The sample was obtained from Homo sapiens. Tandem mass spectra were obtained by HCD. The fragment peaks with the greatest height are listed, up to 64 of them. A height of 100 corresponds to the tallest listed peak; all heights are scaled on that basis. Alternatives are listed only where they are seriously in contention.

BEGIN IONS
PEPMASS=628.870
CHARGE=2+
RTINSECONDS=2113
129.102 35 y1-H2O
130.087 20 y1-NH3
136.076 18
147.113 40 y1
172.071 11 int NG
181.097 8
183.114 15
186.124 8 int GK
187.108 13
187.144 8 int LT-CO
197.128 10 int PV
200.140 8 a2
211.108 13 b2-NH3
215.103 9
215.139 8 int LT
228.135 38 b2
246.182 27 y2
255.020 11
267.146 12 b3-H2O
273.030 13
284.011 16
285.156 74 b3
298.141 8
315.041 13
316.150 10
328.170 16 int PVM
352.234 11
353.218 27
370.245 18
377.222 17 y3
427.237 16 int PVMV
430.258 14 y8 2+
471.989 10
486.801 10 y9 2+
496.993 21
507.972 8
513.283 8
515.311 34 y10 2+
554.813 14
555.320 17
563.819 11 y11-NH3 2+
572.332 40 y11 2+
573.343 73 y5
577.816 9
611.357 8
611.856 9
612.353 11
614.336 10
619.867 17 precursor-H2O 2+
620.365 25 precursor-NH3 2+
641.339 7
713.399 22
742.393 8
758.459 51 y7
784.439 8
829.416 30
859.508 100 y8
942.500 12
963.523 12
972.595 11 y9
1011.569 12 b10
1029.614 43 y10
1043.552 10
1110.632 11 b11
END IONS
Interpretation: LNGLTGKPVMVK (0.90)
Modified residues: none | Molecular formula: C56H101N15O15S | Intensity explained: 66% | Cleavages seen: 9 of 11 | Protein match: Small nuclear ribonucleoprotein F (SNRPF, P62306) | Neutral mass: 1255.725 Da